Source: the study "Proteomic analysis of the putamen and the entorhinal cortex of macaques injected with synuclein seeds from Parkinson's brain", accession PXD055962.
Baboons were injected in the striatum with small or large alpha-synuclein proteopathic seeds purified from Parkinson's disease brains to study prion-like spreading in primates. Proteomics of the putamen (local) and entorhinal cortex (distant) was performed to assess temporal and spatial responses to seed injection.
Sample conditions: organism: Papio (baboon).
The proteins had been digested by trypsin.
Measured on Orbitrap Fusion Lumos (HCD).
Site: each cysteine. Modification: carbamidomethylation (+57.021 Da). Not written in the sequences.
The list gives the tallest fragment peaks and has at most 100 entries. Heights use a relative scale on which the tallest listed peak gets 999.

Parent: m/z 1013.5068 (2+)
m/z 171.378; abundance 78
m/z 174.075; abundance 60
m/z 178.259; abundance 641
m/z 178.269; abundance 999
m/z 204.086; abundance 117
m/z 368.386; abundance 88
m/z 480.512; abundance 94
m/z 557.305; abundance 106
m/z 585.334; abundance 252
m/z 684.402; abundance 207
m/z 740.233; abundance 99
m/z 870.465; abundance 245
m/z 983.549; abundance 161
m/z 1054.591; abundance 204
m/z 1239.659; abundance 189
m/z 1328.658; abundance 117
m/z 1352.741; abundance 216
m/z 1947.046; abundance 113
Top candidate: AEDSEAALNAALADVPELAR (very likely)
Mods: none; Precursor mass error: -1.2 ppm; Bond coverage: 7 of 19; Measured neutral mass: 2024.999 Da; Order taken from the database: A1-A7, N9-A10, A13-D14, P16-R20
Peaks accounted for: y5 585.33 | y8 870.47 | y13 1352.74 | y6 684.40 | y10 1054.59 | y12 1239.66 | y9 983.55